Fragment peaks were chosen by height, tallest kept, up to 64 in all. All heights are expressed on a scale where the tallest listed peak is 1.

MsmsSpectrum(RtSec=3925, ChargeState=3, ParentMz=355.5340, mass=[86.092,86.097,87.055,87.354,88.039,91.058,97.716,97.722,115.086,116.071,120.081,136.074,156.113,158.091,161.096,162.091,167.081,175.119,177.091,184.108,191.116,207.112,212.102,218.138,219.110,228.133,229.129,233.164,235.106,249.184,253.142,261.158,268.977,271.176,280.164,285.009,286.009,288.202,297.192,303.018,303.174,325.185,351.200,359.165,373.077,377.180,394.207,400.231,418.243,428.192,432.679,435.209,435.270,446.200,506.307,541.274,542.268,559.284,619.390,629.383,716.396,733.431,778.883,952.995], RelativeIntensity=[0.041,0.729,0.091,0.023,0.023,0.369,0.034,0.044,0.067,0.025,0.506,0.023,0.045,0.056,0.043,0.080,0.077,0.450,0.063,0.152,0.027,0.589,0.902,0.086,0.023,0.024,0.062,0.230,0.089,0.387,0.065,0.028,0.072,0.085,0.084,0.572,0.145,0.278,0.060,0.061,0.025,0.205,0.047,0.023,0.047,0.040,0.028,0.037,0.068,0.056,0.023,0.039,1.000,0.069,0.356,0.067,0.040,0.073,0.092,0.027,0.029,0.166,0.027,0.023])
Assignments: [(175.119, "y1 +R"), (288.202, "y2 +I"), (435.270, "y3 +F"), (218.138, "y3(2+)"), (506.307, "y4 +A"), (619.390, "y5 +L"), (733.431, "y6 +N"), (235.106, "b2 +SF"), (446.200, "b4 +PN"), (559.284, "b5 +L"), (158.091, "y1-17"), (271.176, "y2-17"), (418.243, "y3-17"), (428.192, "b4-18"), (541.274, "b5-18"), (207.112, "a2"), (184.108, "internal PN-28"), (191.116, "internal AF-28"), (212.102, "internal PN"), (219.110, "internal AF"), (228.133, "internal NL"), (233.164, "internal FI-28"), (261.158, "internal FI"), (325.185, "internal PNL"), (86.097, "immonium L/I"), (87.055, "immonium N"), (120.081, "immonium F")]
Best candidate: SFPNLAFIR [firm]
Mods: none
Calculated monoisotopic mass: 1063.5815 Da
Precursor mass error: -1.2 ppm
Share of listed intensity explained: 69%
Protein: Prolargin (PRELP, P51888)
Protein positions: 264-272
Protein's organism: Homo sapiens
Precursor neutral mass: 1063.580 Da
Order not fixed by the main ion series: S1-F2

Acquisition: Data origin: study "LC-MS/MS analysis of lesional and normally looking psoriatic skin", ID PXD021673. Sample origin: Homo sapiens. Punch biopsies homogenised in liquid nitrogen, SDC lysis with TCEP/chloroacetamide, trypsin digestion, SDB-RPS StageTip cleanup; nano-LC on C18 column (55 min gradient), Q Exactive Plus DDA with HCD, label-free MaxQuant quantification. Sample details: material: healthy skin; clinical group: healthy volunteer. Proteins were subjected to digestion with trypsin. For these spectra the fragmentation method was HCD.